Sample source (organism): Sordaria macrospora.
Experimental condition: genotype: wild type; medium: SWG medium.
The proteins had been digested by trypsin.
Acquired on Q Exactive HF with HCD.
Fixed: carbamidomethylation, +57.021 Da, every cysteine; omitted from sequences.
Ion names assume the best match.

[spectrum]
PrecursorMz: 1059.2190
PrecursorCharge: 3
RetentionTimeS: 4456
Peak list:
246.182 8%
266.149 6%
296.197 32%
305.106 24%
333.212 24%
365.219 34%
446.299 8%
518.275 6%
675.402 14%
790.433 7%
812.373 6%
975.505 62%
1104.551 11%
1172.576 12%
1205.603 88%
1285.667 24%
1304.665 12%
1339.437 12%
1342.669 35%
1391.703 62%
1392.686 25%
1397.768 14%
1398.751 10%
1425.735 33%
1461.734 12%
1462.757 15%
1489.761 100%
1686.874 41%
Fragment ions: y2 +VK 246.182, y3 +S 333.212, y4 +L 446.299, y6 +QT 675.402, y7 +D 790.433, y9 +GQ 975.505, y10 +E 1104.551, y11 +T 1205.603, y12 +V 1304.665, y13 +S 1391.703, y16 +PVV 1686.874, b4 518.275, b9 1172.576, b10 +L 1285.667, b11 +G 1342.669, b12 +F 1489.761, y25-H2O²⁺ 1398.751, int(PVV) 296.197
Suggested sequence: TIM[Oxidation]RPWIEELGFPVVSVTEGQDQTLSVK
Match confidence: 0.99
Modifications: oxidation on M3
Monoisotopic mass: 3174.6271 Da
Precursor mass error: +2.5 ppm
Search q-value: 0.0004
From protein: Leukotriene A-4 hydrolase homolog (SMACR_09169, A0A8S9A0X3)
Taxon: Sordaria macrospora
Neutral mass: 3174.635 Da
Stretches of unproven order: T1-R4, P5-E9, P13-V15, G20-Q21, Q23-T24, V27-K28